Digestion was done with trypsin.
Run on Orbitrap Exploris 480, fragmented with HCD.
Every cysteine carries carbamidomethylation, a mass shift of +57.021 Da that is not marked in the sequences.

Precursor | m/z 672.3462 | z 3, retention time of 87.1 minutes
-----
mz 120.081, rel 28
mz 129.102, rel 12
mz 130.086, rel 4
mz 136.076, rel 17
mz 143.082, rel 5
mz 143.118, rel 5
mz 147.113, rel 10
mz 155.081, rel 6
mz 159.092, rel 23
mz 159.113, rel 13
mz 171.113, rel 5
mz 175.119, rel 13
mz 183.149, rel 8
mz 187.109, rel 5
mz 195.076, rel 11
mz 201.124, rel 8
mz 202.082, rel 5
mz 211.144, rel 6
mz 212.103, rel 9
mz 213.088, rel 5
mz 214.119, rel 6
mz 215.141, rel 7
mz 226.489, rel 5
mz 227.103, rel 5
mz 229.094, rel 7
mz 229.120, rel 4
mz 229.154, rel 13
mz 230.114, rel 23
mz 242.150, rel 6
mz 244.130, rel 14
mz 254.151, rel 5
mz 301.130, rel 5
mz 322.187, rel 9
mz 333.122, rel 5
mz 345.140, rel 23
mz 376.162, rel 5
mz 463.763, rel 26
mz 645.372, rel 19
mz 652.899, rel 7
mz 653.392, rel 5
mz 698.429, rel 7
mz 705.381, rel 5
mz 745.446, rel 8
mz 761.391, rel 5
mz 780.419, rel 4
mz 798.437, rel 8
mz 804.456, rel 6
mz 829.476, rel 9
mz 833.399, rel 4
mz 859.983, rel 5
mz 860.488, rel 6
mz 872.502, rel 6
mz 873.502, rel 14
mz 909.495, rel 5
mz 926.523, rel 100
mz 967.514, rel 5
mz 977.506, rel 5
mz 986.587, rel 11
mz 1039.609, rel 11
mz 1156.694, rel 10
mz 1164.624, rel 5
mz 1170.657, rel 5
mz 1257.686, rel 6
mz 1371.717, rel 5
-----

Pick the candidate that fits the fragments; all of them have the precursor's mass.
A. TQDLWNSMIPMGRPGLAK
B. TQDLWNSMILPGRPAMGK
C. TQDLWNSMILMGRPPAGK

A. The b and y ions that match come to 11 for A, 9 for B and 9 for C.

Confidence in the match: confident, 99%
Annotation: 129.102 y1-H2O+, 130.086 y1-NH3+, 143.118 int. GL-CO, 147.113 y1+, 155.081 int. PG, 159.092 immonium W, 171.113 int. GL, 183.149 int. IP-CO, 201.124 y2-NH3+, 202.082 int. NS, 211.144 int. IP, 212.103 b2-H2O+, 213.088 b2-NH3+, 229.120 int. DL, 230.114 b2+, 242.150 int. GLA, 301.130 int. WN, 333.122 int. NSM, 345.140 b3+, 463.763 y9++, 698.429 y7+, 829.476 y8+, 909.495 y9-NH3+, 926.523 y9+, 1039.609 y10+, 1170.657 y11+, 1257.686 y12+, 1371.717 y13+